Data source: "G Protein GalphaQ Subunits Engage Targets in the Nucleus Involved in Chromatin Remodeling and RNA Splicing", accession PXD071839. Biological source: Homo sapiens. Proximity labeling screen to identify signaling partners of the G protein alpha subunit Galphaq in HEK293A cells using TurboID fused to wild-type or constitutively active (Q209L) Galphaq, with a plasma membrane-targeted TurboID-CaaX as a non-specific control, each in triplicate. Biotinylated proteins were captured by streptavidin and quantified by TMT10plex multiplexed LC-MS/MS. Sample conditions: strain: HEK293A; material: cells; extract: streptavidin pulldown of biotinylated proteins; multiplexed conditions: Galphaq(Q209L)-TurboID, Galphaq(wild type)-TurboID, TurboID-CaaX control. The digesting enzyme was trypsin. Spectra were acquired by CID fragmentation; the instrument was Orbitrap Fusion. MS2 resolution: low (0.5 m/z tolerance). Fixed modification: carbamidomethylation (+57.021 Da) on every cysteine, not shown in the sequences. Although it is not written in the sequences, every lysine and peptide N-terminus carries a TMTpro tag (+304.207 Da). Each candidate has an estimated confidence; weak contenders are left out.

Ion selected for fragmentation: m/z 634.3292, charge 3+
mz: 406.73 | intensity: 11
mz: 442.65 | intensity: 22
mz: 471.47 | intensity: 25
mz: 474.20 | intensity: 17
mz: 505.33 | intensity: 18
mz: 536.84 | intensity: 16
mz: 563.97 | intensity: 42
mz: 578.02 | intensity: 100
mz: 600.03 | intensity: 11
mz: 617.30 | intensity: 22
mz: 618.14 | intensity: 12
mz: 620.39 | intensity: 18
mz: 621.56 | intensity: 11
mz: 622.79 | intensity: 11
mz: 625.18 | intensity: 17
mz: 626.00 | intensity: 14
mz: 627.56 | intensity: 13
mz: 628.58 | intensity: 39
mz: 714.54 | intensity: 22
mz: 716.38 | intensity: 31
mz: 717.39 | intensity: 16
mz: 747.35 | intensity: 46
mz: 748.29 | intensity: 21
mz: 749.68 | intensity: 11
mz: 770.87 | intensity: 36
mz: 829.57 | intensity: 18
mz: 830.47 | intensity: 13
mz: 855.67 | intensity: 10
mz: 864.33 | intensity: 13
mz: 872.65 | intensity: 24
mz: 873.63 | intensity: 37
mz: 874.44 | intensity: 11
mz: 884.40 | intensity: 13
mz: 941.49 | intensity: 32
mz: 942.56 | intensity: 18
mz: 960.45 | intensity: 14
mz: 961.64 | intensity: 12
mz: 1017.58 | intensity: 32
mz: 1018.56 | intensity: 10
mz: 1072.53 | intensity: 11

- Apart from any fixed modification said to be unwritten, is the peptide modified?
  Negative.

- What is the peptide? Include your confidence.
  VTPNLMGHLCGNQR (confidence 99%)

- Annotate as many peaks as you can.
  442.65 [y7(2+)] | 471.47 [y8(2+)] | 474.20 [y4] | 505.33 [b2] | 536.84 [y9(2+)] | 578.02 [b8(2+)] | 628.58 [parent-18(3+)] | 714.54 [b10(2+)] | 716.38 [b4] | 717.39 [b4 M+1] | 747.35 [y6] | 748.29 [y6 M+1] | 749.68 [y13(2+)] | 829.57 [b5] | 884.40 [y7] | 941.49 [y8] | 960.45 [b6] | 1017.58 [b7] | 1018.56 [b7 M+1] | 1072.53 [y9]